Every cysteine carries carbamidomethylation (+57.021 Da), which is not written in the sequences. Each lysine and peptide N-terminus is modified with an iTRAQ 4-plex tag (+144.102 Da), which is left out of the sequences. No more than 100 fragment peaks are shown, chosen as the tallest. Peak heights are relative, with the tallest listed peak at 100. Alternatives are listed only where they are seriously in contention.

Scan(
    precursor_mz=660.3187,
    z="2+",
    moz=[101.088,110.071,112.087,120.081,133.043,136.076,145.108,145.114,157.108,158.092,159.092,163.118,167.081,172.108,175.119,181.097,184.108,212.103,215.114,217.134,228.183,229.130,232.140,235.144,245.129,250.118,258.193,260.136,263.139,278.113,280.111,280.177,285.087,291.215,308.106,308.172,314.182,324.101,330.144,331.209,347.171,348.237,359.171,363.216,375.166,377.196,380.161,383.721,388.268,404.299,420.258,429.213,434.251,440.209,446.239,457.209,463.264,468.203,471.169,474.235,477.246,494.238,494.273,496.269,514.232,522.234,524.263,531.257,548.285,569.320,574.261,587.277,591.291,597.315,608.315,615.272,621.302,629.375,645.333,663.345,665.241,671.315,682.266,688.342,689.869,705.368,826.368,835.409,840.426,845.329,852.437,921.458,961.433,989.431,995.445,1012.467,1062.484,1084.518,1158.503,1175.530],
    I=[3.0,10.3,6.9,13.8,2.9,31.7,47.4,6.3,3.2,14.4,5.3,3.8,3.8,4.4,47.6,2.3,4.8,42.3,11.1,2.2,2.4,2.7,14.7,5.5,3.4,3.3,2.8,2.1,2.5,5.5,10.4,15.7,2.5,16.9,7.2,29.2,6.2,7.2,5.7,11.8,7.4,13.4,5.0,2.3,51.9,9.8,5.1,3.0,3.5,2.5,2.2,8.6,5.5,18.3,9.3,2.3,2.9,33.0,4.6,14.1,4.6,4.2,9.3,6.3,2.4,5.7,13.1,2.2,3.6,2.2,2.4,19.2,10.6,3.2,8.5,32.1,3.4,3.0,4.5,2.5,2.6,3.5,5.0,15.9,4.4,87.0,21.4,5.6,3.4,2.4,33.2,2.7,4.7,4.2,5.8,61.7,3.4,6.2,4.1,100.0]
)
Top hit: YCFPNYVGR
Certainty: 99%
PTMs: only the fixed ones
Chemical formula: C58[13C]3H86N15[15N]O15S
Calculated monoisotopic mass: 1318.6250 Da
Share of listed intensity explained: 69%
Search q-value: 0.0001
Observed mass: 1318.623 Da
Stretches of unproven order: none
Fragment assignments:
112.09  immonium R-NH3
120.08  immonium F
133.04  immonium C(cam)
136.08  immonium Y
145.11  cleaved tag
157.11  y(1)-H2O
158.09  y(1)-NH3
175.12  y(1)
184.11  PN-CO internal
212.10  PN internal
215.11  y(2)-NH3
217.13  FP-CO internal
232.14  y(2)
235.14  YV-CO internal
245.13  FP internal
250.12  NY-CO internal
263.14  YV internal
278.11  NY internal
280.11  CF-CO internal
280.18  a(1)
308.11  CF internal
308.17  b(1)
314.18  y(3)-NH3
331.21  y(3)
359.17  FPN internal
375.17  PNY internal
440.21  a(2)
468.20  b(2)
474.24  PNYV internal
477.25  y(4)-NH3
494.27  y(4)
522.23  FPNY internal
531.26  PNYVG internal
587.28  a(3)
591.29  y(5)-NH3
608.32  y(5)
615.27  b(3)
688.34  y(6)-NH3
705.37  y(6)
826.37  b(5)
835.41  y(7)-NH3
852.44  y(7)
961.43  a(6)
989.43  b(6)
995.45  y(8)-NH3
1012.47  y(8)

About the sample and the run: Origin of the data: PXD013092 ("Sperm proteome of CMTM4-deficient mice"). organism=Mus musculus. Experimental condition: material: sperm; itraq mix: Cmtm4 knockout and wild type. enzyme=trypsin. Note that the instrument was Q Exactive.